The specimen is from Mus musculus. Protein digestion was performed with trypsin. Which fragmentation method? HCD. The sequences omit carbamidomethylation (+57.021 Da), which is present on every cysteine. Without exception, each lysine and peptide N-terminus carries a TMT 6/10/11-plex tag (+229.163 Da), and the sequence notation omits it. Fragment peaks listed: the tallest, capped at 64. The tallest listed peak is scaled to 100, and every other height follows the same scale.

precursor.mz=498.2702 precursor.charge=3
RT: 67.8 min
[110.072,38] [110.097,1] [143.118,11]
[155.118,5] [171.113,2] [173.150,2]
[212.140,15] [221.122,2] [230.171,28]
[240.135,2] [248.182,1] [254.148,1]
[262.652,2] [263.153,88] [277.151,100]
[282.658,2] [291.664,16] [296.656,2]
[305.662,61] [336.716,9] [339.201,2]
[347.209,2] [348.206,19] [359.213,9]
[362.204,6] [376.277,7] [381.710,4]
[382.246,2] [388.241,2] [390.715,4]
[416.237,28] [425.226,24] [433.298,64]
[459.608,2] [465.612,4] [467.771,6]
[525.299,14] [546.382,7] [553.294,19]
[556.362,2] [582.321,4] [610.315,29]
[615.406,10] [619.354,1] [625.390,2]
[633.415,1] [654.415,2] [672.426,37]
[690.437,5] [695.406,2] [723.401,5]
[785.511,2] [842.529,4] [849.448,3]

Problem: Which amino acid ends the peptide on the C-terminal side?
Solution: The residue is lysine (K).

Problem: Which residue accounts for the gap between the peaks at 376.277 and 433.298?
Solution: The interval measures 57.021 and matches glycine (G), residue mass 57.021.

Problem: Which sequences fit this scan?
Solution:
1. EGHGLGS(ph)LGK: secure, 99%

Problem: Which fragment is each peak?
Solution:
- imm H, 110.072
- internal GL-CO, 143.118
- internal GL, 171.113
- tag ion, 230.171
- b3++, 277.151
- b4-H2O++, 296.656
- b4++, 305.662
- y5-H3PO4++, 336.716
- b1, 359.213
- b5++, 362.204
- y1, 376.277
- b6-H2O++, 381.710
- a2, 388.241
- b6++, 390.715
- b2, 416.237
- b7-H3PO4++, 425.226
- y2, 433.298
- parent-H3PO4+++, 465.612
- a3, 525.299
- y3, 546.382
- b3, 553.294
- a4, 582.321
- b4, 610.315
- y4-H3PO4, 615.406
- y5-H3PO4, 672.426
- a5, 695.406
- b5, 723.401
- y6-H3PO4, 785.511
- y7-H3PO4, 842.529
- b7-H3PO4, 849.448